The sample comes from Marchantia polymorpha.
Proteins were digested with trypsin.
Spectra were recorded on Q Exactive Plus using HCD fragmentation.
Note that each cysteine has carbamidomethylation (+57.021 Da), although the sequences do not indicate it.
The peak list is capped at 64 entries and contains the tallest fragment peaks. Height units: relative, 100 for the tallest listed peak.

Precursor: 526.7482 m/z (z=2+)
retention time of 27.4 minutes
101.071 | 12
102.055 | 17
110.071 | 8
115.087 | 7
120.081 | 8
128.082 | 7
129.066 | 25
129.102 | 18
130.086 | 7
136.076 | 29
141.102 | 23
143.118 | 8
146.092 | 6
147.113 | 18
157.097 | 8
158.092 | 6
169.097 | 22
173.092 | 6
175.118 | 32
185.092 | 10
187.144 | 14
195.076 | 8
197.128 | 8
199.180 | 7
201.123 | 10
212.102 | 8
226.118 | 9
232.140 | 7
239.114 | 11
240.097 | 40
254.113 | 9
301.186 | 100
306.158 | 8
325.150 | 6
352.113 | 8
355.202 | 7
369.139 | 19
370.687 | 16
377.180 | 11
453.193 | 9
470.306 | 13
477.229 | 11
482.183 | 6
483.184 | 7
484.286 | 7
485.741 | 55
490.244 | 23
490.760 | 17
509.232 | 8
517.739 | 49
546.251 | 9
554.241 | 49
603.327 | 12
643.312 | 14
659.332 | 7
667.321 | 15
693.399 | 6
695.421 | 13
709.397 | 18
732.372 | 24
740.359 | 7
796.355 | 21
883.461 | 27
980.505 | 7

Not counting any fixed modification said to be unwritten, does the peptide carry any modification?
Yes, modified as follows: oxidation on M6.

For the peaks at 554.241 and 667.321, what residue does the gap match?
The step is 113.080; leucine or isoleucine (L/I) has residue mass 113.084 and matches it.

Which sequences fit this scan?
QQEITM[Oxidation]MR
Confidence: highly likely
Next best: QQEITMM[Oxidation]R (less likely)
Too few site-determining ions to place the modification firmly.

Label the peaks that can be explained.
- y1, 175.118
- y2, 306.158
- y3, 453.193
- y4, 554.241
- y5, 667.321
- y1-NH3, 158.092
- y4-CH4SO, 490.244
- y5-CH4SO, 603.327
- y6-CH4SO, 732.372
- b2-H2O, 239.114
- b2-NH3, 240.097
- b3-NH3, 369.139
- a1, 101.071
- prec-H2O^2+, 517.739
- imm. E, 102.055

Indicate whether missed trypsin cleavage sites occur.
No site was missed.

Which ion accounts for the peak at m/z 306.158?
m/z 306.158 is y2: the last 2 residues (MR), charge 1+.

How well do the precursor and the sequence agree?
Theory gives m/z 526.7468; the error is then +2.7 ppm.